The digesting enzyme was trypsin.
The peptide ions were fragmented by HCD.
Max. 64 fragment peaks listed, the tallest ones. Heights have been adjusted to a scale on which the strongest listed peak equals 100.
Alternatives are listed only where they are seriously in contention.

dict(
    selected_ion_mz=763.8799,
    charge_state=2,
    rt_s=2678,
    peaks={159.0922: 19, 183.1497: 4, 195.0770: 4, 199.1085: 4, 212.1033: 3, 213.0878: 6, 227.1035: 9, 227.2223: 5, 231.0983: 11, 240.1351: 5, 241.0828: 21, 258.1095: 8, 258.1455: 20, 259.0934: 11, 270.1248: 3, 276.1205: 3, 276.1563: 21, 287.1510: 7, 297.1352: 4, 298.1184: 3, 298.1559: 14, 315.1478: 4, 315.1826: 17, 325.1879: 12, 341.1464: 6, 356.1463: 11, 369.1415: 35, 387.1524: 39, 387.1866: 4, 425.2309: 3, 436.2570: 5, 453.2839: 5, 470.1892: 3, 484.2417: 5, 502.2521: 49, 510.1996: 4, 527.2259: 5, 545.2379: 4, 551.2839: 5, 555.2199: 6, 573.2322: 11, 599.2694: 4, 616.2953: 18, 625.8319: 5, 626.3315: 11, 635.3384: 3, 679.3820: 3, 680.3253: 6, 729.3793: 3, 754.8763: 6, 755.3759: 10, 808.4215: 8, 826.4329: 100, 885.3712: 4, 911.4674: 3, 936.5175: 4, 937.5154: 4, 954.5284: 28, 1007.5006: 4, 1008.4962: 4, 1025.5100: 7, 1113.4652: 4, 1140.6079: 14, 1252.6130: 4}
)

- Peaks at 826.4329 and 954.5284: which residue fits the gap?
  That is a gap of 128.0955, so it matches lysine (K) (residue mass 128.0950).

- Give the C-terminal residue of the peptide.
  Lysine, written K.

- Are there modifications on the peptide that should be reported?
  No modifications to list.

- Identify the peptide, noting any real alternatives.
  #1 EEQWKPINPEEK [99%]

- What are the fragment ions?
  159.0922 (imm. W), 199.1085 (int. PE-CO), 212.1033 (int. NP), 227.1035 (int. PE), 231.0983 (a2), 241.0828 (b2-H2O), 258.1095 (int. EQ), 258.1455 (y2-H2O), 259.0934 (b2), 276.1563 (y2), 287.1510 (int. QW-CO), 315.1478 (int. QW), 315.1826 (int. WK), 325.1879 (int. PIN), 341.1464 (int. NPE), 356.1463 (int. PEE), 369.1415 (b3-H2O), 387.1524 (b3), 387.1866 (y3-H2O), 453.2839 (int. KPIN), 470.1892 (int. NPEE), 484.2417 (y4-H2O), 502.2521 (y4), 545.2379 (a4), 551.2839 (int. PINPE), 555.2199 (b4-H2O), 573.2322 (b4), 599.2694 (y5-NH3), 616.2953 (y5), 625.8319 (y10-H2O++), 680.3253 (int. PINPEE), 729.3793 (y6), 754.8763 (parent-H2O++), 755.3759 (parent-H2O++ M+1), 808.4215 (y7-H2O), 826.4329 (y7), 911.4674 (b7), 936.5175 (y8-H2O), 937.5154 (y8-H2O M+1), 954.5284 (y8), 1007.5006 (b8-H2O), 1008.4962 (b8-H2O M+1), 1025.5100 (b8), 1140.6079 (y9)

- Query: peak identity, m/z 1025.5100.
  Assignment for m/z 1025.5100: b8, i.e. the first 8 residues (EEQWKPIN), charge 1+.

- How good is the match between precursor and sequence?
  Computed m/z 763.8779, giving +2.6 ppm error.